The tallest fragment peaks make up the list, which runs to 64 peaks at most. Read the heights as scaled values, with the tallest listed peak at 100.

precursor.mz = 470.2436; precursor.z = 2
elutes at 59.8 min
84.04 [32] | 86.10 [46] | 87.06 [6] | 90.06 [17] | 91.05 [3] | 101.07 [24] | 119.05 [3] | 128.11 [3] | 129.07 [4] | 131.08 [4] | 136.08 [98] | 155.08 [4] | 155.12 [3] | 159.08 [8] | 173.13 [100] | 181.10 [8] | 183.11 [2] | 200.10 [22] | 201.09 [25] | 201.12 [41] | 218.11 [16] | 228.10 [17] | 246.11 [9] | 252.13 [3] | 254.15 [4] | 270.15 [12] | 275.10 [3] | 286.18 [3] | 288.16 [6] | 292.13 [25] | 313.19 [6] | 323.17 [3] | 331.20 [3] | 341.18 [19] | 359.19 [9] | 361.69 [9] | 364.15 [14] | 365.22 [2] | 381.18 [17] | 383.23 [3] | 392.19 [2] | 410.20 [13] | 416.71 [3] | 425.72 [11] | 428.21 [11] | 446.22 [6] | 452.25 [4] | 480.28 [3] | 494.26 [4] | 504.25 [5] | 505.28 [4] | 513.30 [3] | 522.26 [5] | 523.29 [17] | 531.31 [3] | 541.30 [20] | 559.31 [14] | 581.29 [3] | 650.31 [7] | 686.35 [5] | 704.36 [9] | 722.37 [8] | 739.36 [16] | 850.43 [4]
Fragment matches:
84.04,imm. Q-NH3
86.10,imm. L/I
90.06,y1
101.07,imm. Q
131.08,int. SA-CO
136.08,imm. Y
159.08,int. SA
173.13,a2
183.11,b2-H2O
200.10,y2-H2O
201.09,y2-NH3
201.12,b2
218.11,y2
228.10,int. SAS-H2O
246.11,int. SAS
270.15,b3-H2O
288.16,b3
292.13,int. YQ
331.20,a4
341.18,b4-H2O
359.19,b4
364.15,y3-NH3
381.18,y3
428.21,b5-H2O
446.22,b5
494.26,y4
531.31,a6
541.30,b6-H2O
559.31,b6
581.29,y5
704.36,b7-H2O
722.37,b7
739.36,y7
850.43,b8
ID: SLSASIYQA (very high, 99%)
Mods: none
Molecular formula: C41H66N10O15
Theoretical neutral mass: 938.4709 Da
Error: +1.8 ppm
Cleavages seen: 7 of 8
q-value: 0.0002
Observed mass: 938.473 Da
Residues whose order the peaks leave open: S1-L2

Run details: Species: Homo sapiens. Conditions of this sample: run type: fraction series; strain: SK-N-MC expressing HLA-A*02:01; material: cells; health: Ewing sarcoma; treatment: interferon gamma; dose: 100 IU/mL; time: 24 h; extract: HLA class I peptides (bb7.2 immunoprecipitation); fraction: 5. The peptides went into the measurement without being digested by a protease. Instrument: Orbitrap Fusion, HCD.